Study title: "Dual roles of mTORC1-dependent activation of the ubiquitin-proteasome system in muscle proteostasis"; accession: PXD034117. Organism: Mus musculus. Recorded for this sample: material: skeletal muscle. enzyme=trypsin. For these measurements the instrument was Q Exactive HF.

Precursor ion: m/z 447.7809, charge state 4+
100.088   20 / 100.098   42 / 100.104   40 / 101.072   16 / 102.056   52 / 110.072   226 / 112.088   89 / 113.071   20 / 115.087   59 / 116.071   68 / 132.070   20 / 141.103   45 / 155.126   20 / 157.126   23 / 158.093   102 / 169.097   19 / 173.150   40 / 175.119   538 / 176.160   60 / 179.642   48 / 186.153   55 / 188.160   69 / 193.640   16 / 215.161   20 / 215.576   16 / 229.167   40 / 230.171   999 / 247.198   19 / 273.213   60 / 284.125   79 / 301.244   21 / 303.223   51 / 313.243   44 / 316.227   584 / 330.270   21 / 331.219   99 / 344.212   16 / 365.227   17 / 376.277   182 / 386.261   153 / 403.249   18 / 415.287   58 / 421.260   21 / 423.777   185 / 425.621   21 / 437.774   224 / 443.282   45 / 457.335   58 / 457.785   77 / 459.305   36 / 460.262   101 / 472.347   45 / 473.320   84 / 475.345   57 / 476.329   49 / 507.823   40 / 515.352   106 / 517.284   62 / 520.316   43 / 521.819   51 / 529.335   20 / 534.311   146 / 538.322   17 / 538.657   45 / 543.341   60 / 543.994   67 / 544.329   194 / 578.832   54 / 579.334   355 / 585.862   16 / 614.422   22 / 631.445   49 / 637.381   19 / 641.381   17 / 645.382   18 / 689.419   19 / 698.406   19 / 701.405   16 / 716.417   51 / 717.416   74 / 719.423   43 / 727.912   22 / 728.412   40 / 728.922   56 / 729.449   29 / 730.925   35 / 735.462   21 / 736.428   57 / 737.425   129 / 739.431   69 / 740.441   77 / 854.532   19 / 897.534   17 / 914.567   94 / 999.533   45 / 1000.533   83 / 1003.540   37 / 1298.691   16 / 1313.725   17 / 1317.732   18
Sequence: [+229.1629]-TEGK[+229.1629]PADVK[+229.1629]R (0.99)
Elemental formula: C70[13C]12H141N18[15N]3O22 | Error: +4.0 ppm | Cleavages seen: 7 of 9 | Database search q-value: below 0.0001 | Protein: Microtubule-associated protein 4 (Map4, P27546) | Order taken from the database: P5-A6, V8-K9
Interpreted peaks: E immonium = 102.056 | R-NH3 immonium = 112.088 | y1-NH3 = 158.093 | y1 = 175.119 | cleaved tag = 230.171 | internal PAD = 284.125 | a1 = 303.223 | y3++ = 316.227 | b1 = 331.219 | y4-NH3++ = 365.227 | b4++ = 437.774 | prec-H2O++++ = 443.282 | y6++ = 457.785 | b2 = 460.262 | y2-NH3 = 515.352 | b3 = 517.284 | b6++ = 521.819 | internal EGK[+229.1629] = 544.329 | b7++ = 579.334 | y3-NH3 = 614.422 | y3 = 631.445 | internal EGK[+229.1629]P = 641.381 | y9++ = 729.449 | y6-NH3 = 897.534 | y6 = 914.567